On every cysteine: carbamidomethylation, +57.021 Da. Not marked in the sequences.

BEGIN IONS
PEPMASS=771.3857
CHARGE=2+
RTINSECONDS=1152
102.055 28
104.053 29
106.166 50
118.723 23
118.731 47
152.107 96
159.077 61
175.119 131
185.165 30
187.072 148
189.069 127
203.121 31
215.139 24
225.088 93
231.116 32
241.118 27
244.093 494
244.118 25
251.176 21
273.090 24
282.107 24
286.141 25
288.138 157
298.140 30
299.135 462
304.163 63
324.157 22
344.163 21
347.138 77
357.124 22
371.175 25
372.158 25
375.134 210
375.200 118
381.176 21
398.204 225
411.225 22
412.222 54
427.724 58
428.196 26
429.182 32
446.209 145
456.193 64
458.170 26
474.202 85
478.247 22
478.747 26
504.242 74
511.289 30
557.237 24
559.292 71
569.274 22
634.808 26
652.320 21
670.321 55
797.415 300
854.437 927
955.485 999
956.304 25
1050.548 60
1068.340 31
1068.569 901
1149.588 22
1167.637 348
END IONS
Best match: GEGMVLTGPK(+68.03)EAER
Reliability: 0.99
Modifications: crotonylation on K10 | Chemical formula: C65H108N18O23S | Monoisotopic mass: 1540.7555 Da | Precursor error: +0.8 ppm | Share of listed intensity explained: 76% | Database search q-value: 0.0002 | Protein's organism: Escherichia coli | Measured neutral mass: 1540.757 Da | Residues whose order the peaks leave open: G1-E2, P9-K10
Peak annotations: 102.055: E immonium, 104.053: M immonium, 159.077: a2, 175.119: y1, 187.072: b2, 189.069: internal GM, 203.121: internal MV-CO, 215.139: internal LT, 231.116: internal MV, 244.093: b3, 288.138: internal GMV, 304.163: y2, 347.138: a4, 357.124: b4-H2O, 375.134: b4, 375.200: y3, 427.724: y7++, 446.209: a5, 456.193: b5-H2O, 474.202: b5, 478.247: y8++, 478.747: y8++ isotope, 504.242: y4, 569.274: b6-H2O, 670.321: b7-H2O, 797.415: y6, 854.437: y7, 955.485: y8, 1068.569: y9, 1167.637: y10

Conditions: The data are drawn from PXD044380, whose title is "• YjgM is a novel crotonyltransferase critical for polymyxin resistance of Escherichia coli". Organism: Escherichia coli. The digestion used trypsin. Acquisition details: instrument Q Exactive, fragmentation HCD.